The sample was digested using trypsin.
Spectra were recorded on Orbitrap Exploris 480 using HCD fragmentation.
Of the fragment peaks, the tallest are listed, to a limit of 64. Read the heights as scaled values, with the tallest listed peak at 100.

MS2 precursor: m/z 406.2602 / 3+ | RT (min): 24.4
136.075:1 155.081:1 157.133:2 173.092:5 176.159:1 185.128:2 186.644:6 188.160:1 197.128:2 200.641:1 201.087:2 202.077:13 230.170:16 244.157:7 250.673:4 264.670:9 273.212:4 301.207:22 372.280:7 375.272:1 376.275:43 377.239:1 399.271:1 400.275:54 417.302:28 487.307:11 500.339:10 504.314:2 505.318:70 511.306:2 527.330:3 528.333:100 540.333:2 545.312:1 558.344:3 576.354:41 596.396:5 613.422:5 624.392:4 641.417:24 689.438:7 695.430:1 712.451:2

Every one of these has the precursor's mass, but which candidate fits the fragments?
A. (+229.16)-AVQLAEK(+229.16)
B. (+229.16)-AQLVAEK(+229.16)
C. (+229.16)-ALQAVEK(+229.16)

The answer is A. b and y ions matched in the spectrum: 9 for A, 6 for B and 4 for C.

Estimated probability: 99%
Assigned peaks: b3 (528.333), y2 (505.318), b2 (400.275), y1 (376.275), y3 (576.354), b4 (641.417), b1 (301.207), intact tag (230.170), y2-H2O (487.307), a3 (500.339), a2 (372.280), y2-H2O++ (244.157), y4 (689.438), a4 (613.422), int. AE-CO (173.092), b4-NH3 (624.392), a1 (273.212), y3-H2O (558.344), int. AE (201.087), b5 (712.451), int. LA-CO (157.133), b3-NH3 (511.306), int. LA (185.128), b5-NH3 (695.430)